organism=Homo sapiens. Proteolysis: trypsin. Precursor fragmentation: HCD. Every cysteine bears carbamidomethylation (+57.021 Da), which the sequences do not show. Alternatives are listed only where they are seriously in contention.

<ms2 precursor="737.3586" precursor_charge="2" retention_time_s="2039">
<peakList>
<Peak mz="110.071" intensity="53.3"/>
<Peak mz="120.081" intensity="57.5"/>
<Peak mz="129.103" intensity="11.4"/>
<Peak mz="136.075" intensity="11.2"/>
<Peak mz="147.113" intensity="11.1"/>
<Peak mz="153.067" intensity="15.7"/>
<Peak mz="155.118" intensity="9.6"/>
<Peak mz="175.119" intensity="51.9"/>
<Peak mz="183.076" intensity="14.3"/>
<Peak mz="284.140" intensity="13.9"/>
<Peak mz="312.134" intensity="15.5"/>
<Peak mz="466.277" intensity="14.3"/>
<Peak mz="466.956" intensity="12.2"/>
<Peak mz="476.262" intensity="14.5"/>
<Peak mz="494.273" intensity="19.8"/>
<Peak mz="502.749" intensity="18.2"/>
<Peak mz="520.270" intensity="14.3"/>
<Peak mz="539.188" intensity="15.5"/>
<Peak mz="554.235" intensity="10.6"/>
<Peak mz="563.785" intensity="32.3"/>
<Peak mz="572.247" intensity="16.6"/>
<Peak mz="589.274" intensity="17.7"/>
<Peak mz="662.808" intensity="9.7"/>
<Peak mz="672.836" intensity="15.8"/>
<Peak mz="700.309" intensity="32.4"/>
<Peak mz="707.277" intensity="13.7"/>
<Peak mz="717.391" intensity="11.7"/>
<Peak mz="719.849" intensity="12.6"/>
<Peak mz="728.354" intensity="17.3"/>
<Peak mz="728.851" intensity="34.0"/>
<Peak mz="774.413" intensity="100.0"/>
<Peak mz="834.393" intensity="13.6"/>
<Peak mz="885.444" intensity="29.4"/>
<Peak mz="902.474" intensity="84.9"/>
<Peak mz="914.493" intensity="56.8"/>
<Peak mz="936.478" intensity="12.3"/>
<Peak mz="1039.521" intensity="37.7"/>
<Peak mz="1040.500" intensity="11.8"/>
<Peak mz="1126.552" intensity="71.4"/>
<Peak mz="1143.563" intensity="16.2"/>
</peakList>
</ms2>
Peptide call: (+42.01)-SAFSHQGSIQVDR, almost certain
Molecular formula: C62H96N20O22; Monoisotopic mass: 1472.7008 Da; Mass error: +1.2 ppm; Protein match: Cytochrome P450 4A22 (CYP4A22, Q5TCH4); Protein's organism: Homo sapiens; Measured neutral mass: 1472.703 Da
Fragment ions: 110.071 is immonium H, 120.081 is immonium F, 175.119 is y1, 183.076 is b2-H2O, 520.270 is y9++, 554.235 is b5-H2O, 563.785 is y10++, 572.247 is b5, 672.836 is y12++, 700.309 is b6, 717.391 is y6, 728.354 is p-H2O++, 728.851 is p-NH3++, 774.413 is y7, 885.444 is y8-NH3, 902.474 is y8, 1039.521 is y9, 1126.552 is y10